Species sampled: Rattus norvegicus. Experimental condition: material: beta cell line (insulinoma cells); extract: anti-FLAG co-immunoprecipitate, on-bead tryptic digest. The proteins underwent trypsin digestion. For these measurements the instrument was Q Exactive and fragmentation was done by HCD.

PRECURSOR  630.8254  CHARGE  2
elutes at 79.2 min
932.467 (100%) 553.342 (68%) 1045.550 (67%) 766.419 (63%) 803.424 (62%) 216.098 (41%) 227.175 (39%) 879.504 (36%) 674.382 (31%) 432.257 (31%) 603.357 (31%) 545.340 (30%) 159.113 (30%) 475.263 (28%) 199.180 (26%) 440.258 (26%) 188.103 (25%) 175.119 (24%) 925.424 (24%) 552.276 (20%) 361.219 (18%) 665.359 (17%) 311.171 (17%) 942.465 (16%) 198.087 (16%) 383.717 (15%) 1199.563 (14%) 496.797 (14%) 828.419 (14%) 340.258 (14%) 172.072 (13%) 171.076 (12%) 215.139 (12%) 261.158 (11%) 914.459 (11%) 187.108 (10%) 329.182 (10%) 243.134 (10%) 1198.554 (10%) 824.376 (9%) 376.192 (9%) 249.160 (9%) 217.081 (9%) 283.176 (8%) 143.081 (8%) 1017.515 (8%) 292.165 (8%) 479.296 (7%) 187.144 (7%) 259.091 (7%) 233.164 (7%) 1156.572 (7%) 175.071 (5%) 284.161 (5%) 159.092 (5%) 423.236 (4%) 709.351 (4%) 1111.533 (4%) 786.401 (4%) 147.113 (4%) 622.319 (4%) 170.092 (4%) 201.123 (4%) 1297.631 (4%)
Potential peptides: {"NTLEEELASVR": "confident"}
Mods: none
Calculated mass: 1259.6357 Da
Error: +0.4 ppm
Share of listed intensity explained: 47%
From protein: Kinesin-like protein KIFC1 (Kifc1, Q5XI63)
Position in protein: 206-216
Organism: Rattus norvegicus
Order not shown by the fragments: N1-T2, S9-V10
Annotated peaks:
  159.113 SV-CO internal
  175.119 y1
  187.108 SV internal
  187.144 TL-CO internal
  188.103 a2
  198.087 b2-H2O
  215.139 TL internal
  216.098 b2
  243.134 LE internal
  259.091 EE internal
  311.171 b3-H2O
  329.182 b3
  361.219 y3
  432.257 y4
  545.340 y5
  674.382 y6
  786.401 y7-NH3
  803.424 y7
  914.459 y8-H2O
  932.467 y8
  1045.550 y9
Probable second peptide in the scan: GNFNYIEFTR (2+), giving b2 172.072, y3 423.236, y4 552.276, y5 665.359, y6 828.419, y7 942.465